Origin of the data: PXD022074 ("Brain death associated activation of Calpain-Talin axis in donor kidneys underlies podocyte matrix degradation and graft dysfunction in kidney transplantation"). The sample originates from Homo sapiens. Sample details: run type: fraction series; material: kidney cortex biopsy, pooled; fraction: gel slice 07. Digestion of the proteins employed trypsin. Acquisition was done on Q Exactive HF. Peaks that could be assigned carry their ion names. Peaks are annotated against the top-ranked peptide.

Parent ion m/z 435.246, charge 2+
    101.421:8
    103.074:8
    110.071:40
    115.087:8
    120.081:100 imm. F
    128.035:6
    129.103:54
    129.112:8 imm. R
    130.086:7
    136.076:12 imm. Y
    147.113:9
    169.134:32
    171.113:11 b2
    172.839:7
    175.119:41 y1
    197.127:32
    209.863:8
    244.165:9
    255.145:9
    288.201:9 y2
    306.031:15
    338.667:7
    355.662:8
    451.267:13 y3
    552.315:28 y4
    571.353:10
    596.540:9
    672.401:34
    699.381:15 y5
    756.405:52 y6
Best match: LGFTYLR - firm, 99%
Modifications: none
Formula: C42H64N10O10
Calculated mass: 868.4807 Da
Explained intensity: 48%
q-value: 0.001
Protein: Phospholipid-transporting ATPase IH (ATP11A, P98196)
Neutral mass: 868.477 Da